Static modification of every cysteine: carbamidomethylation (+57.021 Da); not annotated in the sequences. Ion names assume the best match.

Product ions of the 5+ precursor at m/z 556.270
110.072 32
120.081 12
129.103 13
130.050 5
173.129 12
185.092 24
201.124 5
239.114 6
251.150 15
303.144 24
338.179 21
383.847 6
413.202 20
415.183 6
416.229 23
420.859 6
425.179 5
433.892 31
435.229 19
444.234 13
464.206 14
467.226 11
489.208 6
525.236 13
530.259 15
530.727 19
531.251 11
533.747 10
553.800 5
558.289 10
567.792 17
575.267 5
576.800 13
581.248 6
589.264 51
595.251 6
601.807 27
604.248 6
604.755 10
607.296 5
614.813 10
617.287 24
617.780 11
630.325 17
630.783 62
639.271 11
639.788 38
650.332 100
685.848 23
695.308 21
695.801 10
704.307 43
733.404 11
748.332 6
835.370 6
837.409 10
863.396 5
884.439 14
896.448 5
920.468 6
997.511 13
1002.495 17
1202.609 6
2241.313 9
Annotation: 303.144 y2; 416.229 y3; 531.251 y4; 630.325 y5; 444.234 y7^2; 1002.495 y8; 558.289 y9^2; 1202.609 y10; 601.807 y10^2; 650.332 y11^2; 433.892 y11^3; 685.848 y12^2; 201.124 b2; 338.179 b3; 467.226 b4; 863.396 b8; 525.236 b10^2; 589.264 b11^2; 639.788 b12^2; 704.307 b13^2; 435.229 y7-H2O^2; 884.439 y16-H2O^2; 630.783 b12-H2O^2; 695.308 b13-H2O^2; 695.801 b13-NH3^2; 173.129 a2; 185.092 internal-PS; 239.114 internal-TH; 251.150 internal-LH; 413.202 internal-PSID; 425.179 internal-SAHE; 110.072 imm(H); 120.081 imm(F)
Putative IDs:
1. VTHETSAHEGQTEAPSIDEKVDLHF (0.90)
Modified residues: none | Elemental formula: C119H181N33O44 | Theoretical neutral mass: 2776.2940 Da | Cleavages seen: 17 of 24 | From protein: Ubiquitin carboxyl-terminal hydrolase isozyme L3 (UCHL3, P15374) | Location: 146-170 | Observed mass: 2776.314 Da

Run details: The sample was prepared from Homo sapiens. Fragmentation used: HCD.